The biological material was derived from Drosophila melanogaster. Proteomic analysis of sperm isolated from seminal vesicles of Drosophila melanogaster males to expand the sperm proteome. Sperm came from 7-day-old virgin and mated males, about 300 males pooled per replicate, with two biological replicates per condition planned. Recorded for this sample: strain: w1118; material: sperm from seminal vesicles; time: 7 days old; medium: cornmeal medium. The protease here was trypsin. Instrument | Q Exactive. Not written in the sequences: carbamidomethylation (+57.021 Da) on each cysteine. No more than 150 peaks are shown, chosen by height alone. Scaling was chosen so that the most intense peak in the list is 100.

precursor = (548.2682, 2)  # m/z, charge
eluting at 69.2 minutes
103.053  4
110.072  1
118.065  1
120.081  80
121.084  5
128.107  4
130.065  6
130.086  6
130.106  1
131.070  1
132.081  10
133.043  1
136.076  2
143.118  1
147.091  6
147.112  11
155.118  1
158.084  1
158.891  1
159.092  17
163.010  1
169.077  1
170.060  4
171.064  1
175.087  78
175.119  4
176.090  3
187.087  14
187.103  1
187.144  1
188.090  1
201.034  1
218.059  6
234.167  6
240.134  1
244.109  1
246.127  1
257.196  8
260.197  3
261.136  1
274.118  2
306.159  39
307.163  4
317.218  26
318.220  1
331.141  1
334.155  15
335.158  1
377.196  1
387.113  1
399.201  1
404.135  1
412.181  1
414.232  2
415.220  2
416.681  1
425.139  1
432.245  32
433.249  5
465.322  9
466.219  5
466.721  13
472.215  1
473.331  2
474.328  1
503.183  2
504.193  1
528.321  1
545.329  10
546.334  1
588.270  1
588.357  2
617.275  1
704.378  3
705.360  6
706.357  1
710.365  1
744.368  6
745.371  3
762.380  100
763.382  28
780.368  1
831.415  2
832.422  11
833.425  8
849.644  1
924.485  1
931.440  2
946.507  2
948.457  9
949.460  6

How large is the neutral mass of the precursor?
The expression (m/z − 1.00728) × 2 evaluates to 1094.522 Da.

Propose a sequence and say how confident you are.
1) FWGCIN(deam)GLK: 99%

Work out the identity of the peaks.
y1 147.112; y2 260.197; y3 317.218; y4 432.245; y5 545.329; y6 705.360; y7 762.380; y8 948.457; b2 334.155; y1-NH3 130.086; y4-H2O 414.232; y4-NH3 415.220; y8-NH3 931.440; y8-NH3++ 466.219; a2 306.159; internal GC 218.059; internal WG 244.109; internal GCI 331.141; internal WGC 404.135; imm(F) 120.081; imm(C(cam)) 133.043; imm(W) 159.092; imm(F) isotope 121.084; a2 isotope 307.163; y3 isotope 318.220; b2 isotope 335.158; y4 isotope 433.249; y5 isotope 546.334; y7 isotope 763.382; y8 isotope 949.460